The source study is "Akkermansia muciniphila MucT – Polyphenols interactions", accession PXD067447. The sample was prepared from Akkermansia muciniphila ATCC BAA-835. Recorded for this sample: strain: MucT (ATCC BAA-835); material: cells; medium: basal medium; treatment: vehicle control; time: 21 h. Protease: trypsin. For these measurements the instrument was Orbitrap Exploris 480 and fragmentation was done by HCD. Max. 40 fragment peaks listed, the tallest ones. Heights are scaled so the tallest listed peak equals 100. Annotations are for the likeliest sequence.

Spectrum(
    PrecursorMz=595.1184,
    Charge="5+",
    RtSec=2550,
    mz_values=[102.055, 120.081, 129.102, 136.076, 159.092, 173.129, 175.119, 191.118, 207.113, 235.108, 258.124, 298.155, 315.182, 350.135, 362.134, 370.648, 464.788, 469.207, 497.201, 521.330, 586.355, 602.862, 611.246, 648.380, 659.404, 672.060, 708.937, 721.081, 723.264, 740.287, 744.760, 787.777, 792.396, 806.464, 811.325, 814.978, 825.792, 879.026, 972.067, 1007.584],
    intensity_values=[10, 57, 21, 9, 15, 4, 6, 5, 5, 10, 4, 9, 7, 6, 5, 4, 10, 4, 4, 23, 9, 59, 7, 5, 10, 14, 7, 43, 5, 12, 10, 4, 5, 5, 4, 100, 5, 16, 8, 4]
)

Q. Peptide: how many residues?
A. 24 residues.

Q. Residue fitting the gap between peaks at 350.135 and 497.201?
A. Between the peaks lies a gap of 147.066, matching phenylalanine (F), for which the residue mass is 147.068.

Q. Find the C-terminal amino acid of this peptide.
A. Arginine (R).

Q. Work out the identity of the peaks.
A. 102.06 (imm. E) | 120.08 (imm. F) | 136.08 (imm. Y) | 159.09 (imm. W) | 175.12 (y1) | 207.11 (a2) | 235.11 (b2) | 258.12 (AW internal) | 315.18 (WK internal) | 350.14 (b3) | 464.79 (y7(2+)) | 469.21 (a4) | 497.20 (b4) | 521.33 (y8(2+)) | 586.36 (y14(3+)) | 602.86 (y9(2+)) | 611.25 (b5) | 648.38 (y15(3+)) | 659.40 (y10(2+)) | 672.06 (y16(3+)) | 708.94 (y11(2+)) | 721.08 (y17(3+)) | 723.26 (b6-NH3) | 740.29 (b6) | 744.76 (y18(3+)) | 787.78 (y19(3+)) | 806.46 (y13-NH3(2+)) | 811.33 (b7) | 814.98 (y13(2+)) | 825.79 (y20(3+)) | 879.03 (y14(2+)) | 972.07 (y15(2+)) | 1007.58 (y16(2+))

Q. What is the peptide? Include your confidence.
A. FSDFNEAFAWKPDVIYLLRVQKER, confident

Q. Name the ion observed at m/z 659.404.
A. That's y10(2+) at m/z 659.404, in other words the last 10 residues (IYLLRVQKER), charge 2+.